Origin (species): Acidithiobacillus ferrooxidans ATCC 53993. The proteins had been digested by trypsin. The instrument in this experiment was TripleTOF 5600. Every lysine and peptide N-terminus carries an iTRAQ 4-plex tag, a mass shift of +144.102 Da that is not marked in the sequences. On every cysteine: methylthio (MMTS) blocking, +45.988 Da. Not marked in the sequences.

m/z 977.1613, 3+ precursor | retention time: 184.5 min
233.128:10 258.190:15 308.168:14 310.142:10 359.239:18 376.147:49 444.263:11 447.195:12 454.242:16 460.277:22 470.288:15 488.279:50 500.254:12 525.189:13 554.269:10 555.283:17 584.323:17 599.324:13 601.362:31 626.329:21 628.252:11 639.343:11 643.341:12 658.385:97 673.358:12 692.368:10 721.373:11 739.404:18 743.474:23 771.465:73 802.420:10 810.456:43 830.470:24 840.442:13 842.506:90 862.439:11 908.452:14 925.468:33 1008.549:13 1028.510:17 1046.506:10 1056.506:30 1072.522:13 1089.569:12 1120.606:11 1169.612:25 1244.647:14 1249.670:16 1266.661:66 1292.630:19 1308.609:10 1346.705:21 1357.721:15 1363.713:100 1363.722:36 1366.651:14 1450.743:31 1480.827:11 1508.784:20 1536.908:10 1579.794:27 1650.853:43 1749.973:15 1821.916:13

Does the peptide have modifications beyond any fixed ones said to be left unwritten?
The answer is no.

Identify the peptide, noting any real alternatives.
LTELGLAPYDCLSPPLMDALATHAAR [confident, 99%]

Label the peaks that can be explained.
ion	m/z
y6	626.329
y7	739.404
y8	810.456
y9	925.468
y10	1056.506
y11	1169.612
y12	1266.661
y13	1363.713
y14	1450.743
b1	258.190
b2	359.239
b3	488.279
b4	601.362
b5	658.385
b6	771.465
b7	842.506
b11	1366.651
y9-NH3	908.452
y9-H2O^2+	454.242
y13-NH3	1346.705
y13-H2O^2+	673.358
a3	460.277
a6	743.474
internal PYD	376.147

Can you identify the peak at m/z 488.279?
Ion b3 is the peak at m/z 488.279: the first 3 residues (LTE), charge 1+.

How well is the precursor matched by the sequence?
Referenced to the computed m/z of 977.1629, the error is -1.7 ppm.

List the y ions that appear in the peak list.
y6, y7, y8, y9, y10, y11, y12, y13 and y14.

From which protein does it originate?
Glutathione-dependent formaldehyde-activating enzyme (gfa, A0A2W1KK74), residues 161 to 186.